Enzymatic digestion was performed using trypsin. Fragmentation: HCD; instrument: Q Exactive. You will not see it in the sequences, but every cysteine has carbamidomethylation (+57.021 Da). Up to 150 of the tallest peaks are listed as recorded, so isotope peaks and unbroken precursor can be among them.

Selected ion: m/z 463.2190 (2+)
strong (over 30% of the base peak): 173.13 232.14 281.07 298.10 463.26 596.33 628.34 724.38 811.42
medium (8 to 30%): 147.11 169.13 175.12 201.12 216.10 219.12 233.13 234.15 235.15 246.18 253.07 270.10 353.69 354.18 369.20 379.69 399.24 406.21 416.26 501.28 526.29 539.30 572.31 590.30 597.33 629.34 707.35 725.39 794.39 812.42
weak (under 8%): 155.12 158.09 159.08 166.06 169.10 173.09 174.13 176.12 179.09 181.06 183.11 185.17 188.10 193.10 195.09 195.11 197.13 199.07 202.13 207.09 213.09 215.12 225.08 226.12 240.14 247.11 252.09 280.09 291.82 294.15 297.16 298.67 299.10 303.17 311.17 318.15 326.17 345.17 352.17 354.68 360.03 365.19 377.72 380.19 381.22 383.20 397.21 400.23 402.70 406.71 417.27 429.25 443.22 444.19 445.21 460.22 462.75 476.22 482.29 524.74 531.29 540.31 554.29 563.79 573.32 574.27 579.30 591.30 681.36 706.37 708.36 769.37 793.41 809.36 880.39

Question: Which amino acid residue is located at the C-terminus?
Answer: R = arginine.

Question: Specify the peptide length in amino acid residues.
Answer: It contains 8 residues.

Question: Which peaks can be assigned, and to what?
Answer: y1 = 175.12 | y2 = 232.14 | y3 = 303.17 | y4 = 416.26 | y5 = 531.29 | y6 = 628.34 | y7^2 = 383.20 | b2 = 298.10 | y1-NH3 = 158.09 | y2-NH3 = 215.12 | y4-NH3 = 399.24 | b2-H2O = 280.09 | a2 = 270.10 | internal PDL = 326.17 | internal PDLA = 397.21 | y1+i = 176.12 | b2+i = 299.10 | y4+i = 417.27 | y6+i = 629.34

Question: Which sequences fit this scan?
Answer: CHPDLAGR
Confidence in the match: confident

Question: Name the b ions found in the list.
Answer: b2.

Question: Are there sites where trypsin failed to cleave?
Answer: No, none.

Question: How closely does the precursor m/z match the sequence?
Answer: The m/z should be 463.2191 in theory, so the error is -0.1 ppm.

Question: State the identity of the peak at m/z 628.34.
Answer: m/z 628.34 is y6: the last 6 residues (PDLAGR), charge 1+.